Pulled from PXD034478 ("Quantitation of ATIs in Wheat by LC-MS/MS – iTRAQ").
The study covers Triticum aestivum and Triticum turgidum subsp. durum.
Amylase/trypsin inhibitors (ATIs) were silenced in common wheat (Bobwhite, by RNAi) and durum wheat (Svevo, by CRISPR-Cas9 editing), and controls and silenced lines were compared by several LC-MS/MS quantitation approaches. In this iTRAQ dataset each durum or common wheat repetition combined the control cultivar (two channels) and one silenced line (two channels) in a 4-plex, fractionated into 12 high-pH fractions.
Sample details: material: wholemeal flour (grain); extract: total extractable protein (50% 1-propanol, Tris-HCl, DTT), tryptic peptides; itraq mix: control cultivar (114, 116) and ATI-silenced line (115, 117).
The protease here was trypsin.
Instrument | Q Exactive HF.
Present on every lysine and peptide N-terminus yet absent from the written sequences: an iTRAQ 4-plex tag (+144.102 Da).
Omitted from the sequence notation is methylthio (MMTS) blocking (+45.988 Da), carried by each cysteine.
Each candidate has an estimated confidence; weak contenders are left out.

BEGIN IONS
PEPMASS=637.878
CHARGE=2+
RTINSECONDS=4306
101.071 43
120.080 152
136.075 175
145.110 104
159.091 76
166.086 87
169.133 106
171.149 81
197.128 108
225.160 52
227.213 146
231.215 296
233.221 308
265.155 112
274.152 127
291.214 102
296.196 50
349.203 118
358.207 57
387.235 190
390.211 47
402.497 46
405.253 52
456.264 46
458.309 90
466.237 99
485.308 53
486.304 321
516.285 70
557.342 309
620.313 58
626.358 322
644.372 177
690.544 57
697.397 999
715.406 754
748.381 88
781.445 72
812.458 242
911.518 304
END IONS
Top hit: EIVASAPVVVF - confident
Chemical formula: C58[13C]3H99N12[15N]O16
Calculated monoisotopic mass: 1273.7404 Da
Matched intensity: 68%
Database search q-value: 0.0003
Order not fixed by the main ion series: none
Interpreted peaks:
166.086	y1
265.155	y2
274.152	b1
387.235	b2
486.304	b3
557.342	b4
644.372	b5
715.406	b6
812.458	b7
911.518	b8
626.358	b5-H2O
697.397	b6-H2O
458.309	a3
169.133	int PV-CO
197.128	int PV
296.196	int PVV
120.080	Imm-F
145.110	intact tag